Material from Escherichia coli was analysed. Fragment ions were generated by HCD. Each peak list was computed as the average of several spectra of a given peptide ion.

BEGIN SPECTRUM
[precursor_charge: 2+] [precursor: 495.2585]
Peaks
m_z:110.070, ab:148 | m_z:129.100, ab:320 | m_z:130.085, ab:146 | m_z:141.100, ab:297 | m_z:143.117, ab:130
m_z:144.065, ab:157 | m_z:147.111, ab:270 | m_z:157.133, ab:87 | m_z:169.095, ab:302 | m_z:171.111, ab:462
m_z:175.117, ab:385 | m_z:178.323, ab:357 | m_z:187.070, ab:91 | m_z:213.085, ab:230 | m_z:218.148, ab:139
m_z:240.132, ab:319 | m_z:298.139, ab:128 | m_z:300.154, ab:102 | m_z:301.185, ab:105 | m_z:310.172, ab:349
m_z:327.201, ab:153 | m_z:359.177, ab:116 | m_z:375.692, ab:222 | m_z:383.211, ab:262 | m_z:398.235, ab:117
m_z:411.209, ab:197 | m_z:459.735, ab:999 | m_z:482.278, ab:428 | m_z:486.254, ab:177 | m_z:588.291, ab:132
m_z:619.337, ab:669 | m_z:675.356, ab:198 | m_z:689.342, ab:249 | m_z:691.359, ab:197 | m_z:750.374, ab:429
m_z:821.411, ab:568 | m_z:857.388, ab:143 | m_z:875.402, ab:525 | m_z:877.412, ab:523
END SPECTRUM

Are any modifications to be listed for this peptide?
No, none to report.

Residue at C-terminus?
Arginine, written R.

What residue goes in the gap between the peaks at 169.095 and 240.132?
The residue mass of alanine (A) is 71.037, which matches the gap of 71.037.

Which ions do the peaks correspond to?
y1 +R at 175.117 | y3 +AH at 383.211 | y4 +V at 482.278 | y5 +H at 619.337 | y5^2 at 310.172 | y6 +M at 750.374 | y6^2 at 375.692 | y7 +A at 821.411 | y7^2 at 411.209 | y8^2 +P at 459.735 | b2 +AP at 169.095 | b3 +A at 240.132 | a2 at 141.100 | internal VA-CO at 143.117 | internal VA at 171.111 | immonium H at 110.070

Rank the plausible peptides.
{"APAMHVAHR": "99%"}

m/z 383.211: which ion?
What appears at m/z 383.211 is y3, namely the last 3 residues (AHR), charge 1+.